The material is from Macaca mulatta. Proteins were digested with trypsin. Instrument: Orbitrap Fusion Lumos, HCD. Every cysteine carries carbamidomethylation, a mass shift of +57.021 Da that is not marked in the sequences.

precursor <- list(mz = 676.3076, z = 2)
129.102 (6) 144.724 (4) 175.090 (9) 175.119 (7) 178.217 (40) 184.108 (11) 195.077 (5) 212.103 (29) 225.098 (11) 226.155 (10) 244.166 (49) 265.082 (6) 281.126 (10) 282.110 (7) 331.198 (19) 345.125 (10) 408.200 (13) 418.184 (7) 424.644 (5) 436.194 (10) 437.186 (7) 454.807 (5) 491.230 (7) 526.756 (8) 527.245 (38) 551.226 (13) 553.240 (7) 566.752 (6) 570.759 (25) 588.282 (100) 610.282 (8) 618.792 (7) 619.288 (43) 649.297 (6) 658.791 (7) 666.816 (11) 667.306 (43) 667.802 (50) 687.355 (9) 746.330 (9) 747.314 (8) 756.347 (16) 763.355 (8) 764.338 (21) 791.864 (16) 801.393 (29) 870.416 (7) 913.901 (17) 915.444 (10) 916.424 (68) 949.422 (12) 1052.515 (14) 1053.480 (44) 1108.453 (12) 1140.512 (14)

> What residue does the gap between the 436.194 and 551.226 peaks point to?
A residue mass of 115.027, that of asparagine (N) with deamidation, matches the observed gap of 115.032.

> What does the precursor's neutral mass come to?
1350.601 Da; that is (m/z − 1.00728) times 2.

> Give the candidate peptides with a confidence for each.
NPSHN(+0.98)NVPCSPK, probability 0.99

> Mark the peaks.
588.282 = y5, 916.424 = y8, 667.802 = parent-NH3^2, 244.166 = y2, 1053.480 = y9, 667.306 = parent-H2O^2, 619.288 = y11^2, 527.245 = y9^2, 212.103 = b2, 801.393 = y7, 570.759 = y10^2, 764.338 = b7, 331.198 = y3, 1140.512 = y10, 408.200 = a4, 551.226 = b5, 1108.453 = b10, 225.098 = int(SH), 184.108 = a2, 345.125 = int(PCS), 436.194 = b4, 281.126 = b3-H2O, 226.155 = y2-H2O, 687.355 = y6, 746.330 = b7-H2O, 610.282 = y11-H2O^2, 747.314 = b7-NH3, 282.110 = b3-NH3, 491.230 = y4, 418.184 = b4-H2O, 129.102 = y1-H2O, 195.077 = b2-NH3

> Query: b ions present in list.
b2, b4, b5, b7 and b10.

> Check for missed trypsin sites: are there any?
No site was missed.

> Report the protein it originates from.
Complement C4-B preproprotein (C4B, H9YW54), residues 60 to 71; the same sequence is also encoded elsewhere (other genes: 3).

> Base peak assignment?
At m/z 588.282 the ion is y5, which denotes the last 5 residues (PCSPK), charge 1+.